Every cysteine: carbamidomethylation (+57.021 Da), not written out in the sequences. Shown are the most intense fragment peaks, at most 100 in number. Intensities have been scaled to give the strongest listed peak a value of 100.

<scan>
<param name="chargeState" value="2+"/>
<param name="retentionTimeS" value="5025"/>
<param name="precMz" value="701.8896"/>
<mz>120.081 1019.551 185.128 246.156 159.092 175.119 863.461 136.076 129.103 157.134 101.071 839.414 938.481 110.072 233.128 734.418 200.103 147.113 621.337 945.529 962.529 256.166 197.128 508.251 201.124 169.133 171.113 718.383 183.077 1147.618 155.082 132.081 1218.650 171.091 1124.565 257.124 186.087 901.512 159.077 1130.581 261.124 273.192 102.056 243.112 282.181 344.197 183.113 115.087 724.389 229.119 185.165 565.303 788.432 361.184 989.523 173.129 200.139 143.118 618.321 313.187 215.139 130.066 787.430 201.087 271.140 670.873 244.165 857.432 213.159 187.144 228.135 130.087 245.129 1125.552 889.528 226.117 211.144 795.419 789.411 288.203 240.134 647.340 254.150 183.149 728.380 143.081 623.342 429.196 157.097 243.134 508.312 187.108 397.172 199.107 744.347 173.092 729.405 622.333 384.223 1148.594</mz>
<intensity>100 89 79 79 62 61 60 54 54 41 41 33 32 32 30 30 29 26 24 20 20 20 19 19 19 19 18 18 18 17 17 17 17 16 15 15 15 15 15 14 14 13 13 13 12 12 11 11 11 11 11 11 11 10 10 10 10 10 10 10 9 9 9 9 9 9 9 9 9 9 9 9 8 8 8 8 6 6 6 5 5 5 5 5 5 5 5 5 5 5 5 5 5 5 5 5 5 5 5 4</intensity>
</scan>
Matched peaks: y1 175.119, y2 246.156, y3 361.184, y4 508.251, y5 621.337, y6 734.418, y7 863.461, y8 962.529, y9 1019.551, y10 1147.618, y11 1218.650, b2 185.128, b3 256.166, b4 384.223, y10-NH3 1130.581, y10-H2O++ 565.303, a2 157.134, internal-AQG 257.124, internal-AAQ 271.140, Imm-Q 101.071, Imm-E 102.056, Imm-F 120.081
Call: LAAQGVELLFDAR
P(correct): 99%
Modifications: none
Calculated mass: 1401.7616 Da
Mass error: +2.2 ppm
Matched intensity: 43%
Source protein: Lipid-A-disaccharide synthase (lpxB, Q1D393)
Residues: 44-56
Measured neutral mass: 1401.765 Da
Residues the ladder does not order: L1-A2

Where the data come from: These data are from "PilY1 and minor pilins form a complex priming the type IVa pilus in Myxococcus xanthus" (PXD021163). Sample origin: Myxococcus xanthus DK 1622. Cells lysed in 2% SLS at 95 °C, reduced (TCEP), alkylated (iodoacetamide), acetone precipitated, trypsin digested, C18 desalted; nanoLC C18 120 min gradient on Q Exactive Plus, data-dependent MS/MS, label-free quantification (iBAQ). Sample details: strain: DK1622 derivative. Proteins were proteolysed with trypsin.